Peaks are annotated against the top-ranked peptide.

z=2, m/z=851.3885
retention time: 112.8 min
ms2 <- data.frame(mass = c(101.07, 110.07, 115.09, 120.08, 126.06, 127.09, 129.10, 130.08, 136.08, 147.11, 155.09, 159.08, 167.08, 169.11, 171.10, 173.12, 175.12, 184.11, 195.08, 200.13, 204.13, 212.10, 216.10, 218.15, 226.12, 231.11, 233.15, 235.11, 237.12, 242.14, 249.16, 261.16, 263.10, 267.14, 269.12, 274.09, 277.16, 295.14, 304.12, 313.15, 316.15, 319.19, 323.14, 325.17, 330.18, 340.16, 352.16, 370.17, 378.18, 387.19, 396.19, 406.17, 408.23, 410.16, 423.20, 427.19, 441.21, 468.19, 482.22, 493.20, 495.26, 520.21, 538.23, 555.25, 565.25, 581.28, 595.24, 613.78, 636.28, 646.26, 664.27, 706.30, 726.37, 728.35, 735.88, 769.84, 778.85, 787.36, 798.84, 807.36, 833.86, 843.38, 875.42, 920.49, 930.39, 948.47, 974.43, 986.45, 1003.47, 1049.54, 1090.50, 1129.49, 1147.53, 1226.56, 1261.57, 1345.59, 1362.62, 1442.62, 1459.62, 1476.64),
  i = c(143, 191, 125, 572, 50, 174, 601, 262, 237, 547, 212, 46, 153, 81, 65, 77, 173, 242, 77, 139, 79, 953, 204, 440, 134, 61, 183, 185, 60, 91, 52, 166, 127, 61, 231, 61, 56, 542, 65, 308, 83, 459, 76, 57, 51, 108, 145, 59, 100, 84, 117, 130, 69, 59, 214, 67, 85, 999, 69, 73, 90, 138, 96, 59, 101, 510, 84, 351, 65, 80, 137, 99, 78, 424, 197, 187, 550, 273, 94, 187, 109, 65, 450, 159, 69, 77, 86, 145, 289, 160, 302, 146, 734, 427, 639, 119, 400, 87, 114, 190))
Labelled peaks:
a2	101.07
F immonium	120.08
y1-NH3	130.08
y1	147.11
int(PN-CO)	184.11
int(PN)	212.10
int(NT)	216.10
y2	218.15
b3	226.12
int(FI)	261.16
int(GPN)	269.12
int(PNT-H2O)	295.14
int(PNT)	313.15
y3	319.19
b4-NH3	323.14
b4	340.16
int(GPNT)	370.17
int(FFI)	408.23
b5-H2O	423.20
int(PNTN)	427.19
b5	441.21
y4	468.19
b6-NH3	538.23
b6	555.25
y10-H2O(2+)	565.25
y5	581.28
b7-NH3	595.24
y6	728.35
y14-NH3(2+)	778.85
y14(2+)	787.36
y15-NH3(2+)	807.36
y7	875.42
b10	974.43
y8-NH3	986.45
y8	1003.47
y9	1090.50
y10	1147.53
y11	1261.57
y12-NH3	1345.59
y12	1362.62
y13-NH3	1459.62
y13	1476.64
Match: AGPNTNGSQFFIC(+45.99)TAK [99%]
Chemical formula: C73H112N20O23S2
Calculated monoisotopic mass: 1700.7651 Da
Mass error: -1.5 ppm
Intensity explained: 63%
Bonds covered: 14 of 15
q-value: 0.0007
Observed mass: 1700.762 Da
Cleavage: one end was not made by the enzyme

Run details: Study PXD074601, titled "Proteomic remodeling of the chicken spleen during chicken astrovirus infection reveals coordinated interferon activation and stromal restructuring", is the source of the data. The biological source of the sample is Gallus gallus. Sample details: strain: specific-pathogen-free White Leghorn; material: spleen; time: 4 days post-infection. Cleaved with trypsin. Mass spectrometer: Q Exactive.